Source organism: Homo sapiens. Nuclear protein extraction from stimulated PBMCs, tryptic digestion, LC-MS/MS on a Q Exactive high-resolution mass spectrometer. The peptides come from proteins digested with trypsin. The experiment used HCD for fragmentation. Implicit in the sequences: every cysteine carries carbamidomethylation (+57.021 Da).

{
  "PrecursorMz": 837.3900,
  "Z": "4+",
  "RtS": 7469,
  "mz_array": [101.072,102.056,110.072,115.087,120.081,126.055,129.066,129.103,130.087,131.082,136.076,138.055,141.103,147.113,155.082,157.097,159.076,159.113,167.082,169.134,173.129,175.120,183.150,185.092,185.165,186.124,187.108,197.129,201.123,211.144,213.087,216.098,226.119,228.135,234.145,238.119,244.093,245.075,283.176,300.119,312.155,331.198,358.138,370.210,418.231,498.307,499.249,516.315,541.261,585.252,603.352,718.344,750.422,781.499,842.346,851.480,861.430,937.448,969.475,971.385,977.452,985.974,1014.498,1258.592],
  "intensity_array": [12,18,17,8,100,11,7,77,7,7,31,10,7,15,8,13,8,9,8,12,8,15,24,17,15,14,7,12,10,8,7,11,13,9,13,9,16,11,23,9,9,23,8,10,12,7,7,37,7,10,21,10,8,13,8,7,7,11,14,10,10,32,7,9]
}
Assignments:
y1	147.11
y2	234.15
y5	516.32
y6	603.35
y7	750.42
y11	1258.59
y17 2+	937.45
y18 2+	985.97
b2	159.08
y1-H2O	129.10
y1-NH3	130.09
y5-H2O	498.31
y9-NH3 2+	499.25
y18-NH3 2+	977.45
b3-H2O	238.12
a2	131.08
a3	228.14
int. PGK	283.18
int. PSD	300.12
int. SPGK	370.21
int. PITND	541.26
int. PSDGLD	585.25
Imm-E	102.06
Imm-F	120.08
Imm-Y	136.08
Likeliest peptide: ASPITNDGEDEFVPSDGLDKDEYTFSPGKSK isolated at M+1 (prob. 90%)
Modified residues: none
Molecular formula: C145H217N35O56
Calculated monoisotopic mass: 3344.5208 Da
Share of listed intensity explained: 53%
Bond coverage: 9 of 30
Species: Homo sapiens
Measured neutral mass: 3345.531 Da (M+1 peak)